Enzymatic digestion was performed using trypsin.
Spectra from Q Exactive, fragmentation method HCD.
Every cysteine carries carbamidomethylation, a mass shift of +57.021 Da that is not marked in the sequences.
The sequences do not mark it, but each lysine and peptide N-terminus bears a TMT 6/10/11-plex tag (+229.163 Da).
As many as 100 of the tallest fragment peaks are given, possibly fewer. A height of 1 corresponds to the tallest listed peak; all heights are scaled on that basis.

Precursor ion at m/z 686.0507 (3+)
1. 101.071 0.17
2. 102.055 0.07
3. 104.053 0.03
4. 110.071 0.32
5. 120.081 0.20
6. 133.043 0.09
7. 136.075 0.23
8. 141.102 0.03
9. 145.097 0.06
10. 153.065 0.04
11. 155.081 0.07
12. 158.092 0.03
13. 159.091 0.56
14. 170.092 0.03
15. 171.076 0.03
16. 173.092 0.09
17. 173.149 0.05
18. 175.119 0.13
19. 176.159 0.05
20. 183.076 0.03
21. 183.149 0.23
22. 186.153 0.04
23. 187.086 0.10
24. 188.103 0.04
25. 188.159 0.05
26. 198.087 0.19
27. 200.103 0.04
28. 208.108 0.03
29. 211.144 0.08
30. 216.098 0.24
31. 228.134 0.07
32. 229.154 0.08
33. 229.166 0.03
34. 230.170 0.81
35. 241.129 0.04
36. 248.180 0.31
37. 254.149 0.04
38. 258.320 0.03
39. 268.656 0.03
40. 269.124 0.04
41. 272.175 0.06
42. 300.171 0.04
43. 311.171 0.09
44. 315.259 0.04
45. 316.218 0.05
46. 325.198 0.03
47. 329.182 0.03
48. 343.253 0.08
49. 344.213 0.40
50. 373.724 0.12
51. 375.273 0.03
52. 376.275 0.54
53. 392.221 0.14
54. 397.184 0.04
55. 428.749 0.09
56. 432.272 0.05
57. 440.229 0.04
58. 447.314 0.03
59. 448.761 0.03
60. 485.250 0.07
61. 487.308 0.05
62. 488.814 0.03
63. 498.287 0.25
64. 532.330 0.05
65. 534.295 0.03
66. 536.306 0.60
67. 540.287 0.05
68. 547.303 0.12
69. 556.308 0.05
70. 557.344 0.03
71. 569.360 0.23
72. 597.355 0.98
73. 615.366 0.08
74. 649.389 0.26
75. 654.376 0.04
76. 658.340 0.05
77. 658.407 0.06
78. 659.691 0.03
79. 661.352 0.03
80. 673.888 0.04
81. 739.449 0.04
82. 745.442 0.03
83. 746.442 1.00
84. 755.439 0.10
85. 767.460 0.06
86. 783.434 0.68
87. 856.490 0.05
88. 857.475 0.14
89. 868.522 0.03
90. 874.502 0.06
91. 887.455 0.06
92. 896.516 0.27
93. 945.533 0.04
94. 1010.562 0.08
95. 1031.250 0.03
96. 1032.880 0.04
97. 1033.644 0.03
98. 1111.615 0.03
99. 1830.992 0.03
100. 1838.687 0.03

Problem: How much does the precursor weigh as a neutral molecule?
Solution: Take the m/z, subtract 1.00728, multiply what remains by 3, and you get 2055.130 Da.

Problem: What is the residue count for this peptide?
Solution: Length: 14 residues.

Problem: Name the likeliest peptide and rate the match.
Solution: NPGVWLNTAQPLCK
Certainty: high, 99%
Also possible: none

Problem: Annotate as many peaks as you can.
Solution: 376.275 [y1], 536.306 [y2], 268.656 [y2(2+)], 649.389 [y3], 325.198 [y3(2+)], 746.442 [y4], 373.724 [y4(2+)], 874.502 [y5], 945.533 [y6], 344.213 [b1], 498.287 [b3], 597.355 [b4], 783.434 [b5], 896.516 [b6], 1010.562 [b7], 1111.615 [b8], 857.475 [y5-NH3], 316.218 [a1], 569.360 [a4], 755.439 [a5], 868.522 [a6], 145.097 [TA-CO internal], 155.081 [PG internal], 173.092 [TA internal], 183.149 [PL-CO internal], 188.103 [NT-CO internal], 198.087 [NT-H2O internal], 200.103 [AQ internal], 211.144 [PL internal], 216.098 [NT internal], 228.134 [LN internal], 254.149 [PGV internal], 272.175 [WL-CO internal], 300.171 [WL internal], 311.171 [LNT-H2O internal], 329.182 [LNT internal], 440.229 [PGVW internal], 101.071 [imm. Q], 133.043 [imm. C(cam)], 159.091 [imm. W], 230.170 [cleaved tag]

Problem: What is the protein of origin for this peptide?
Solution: Methyl-CpG-binding domain protein 3 (Mbd3, Q9Z2D8), residues 203 to 216.

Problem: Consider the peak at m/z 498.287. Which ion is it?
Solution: mz=498.287; ion=b3; description=the first 3 residues (NPG), charge 1+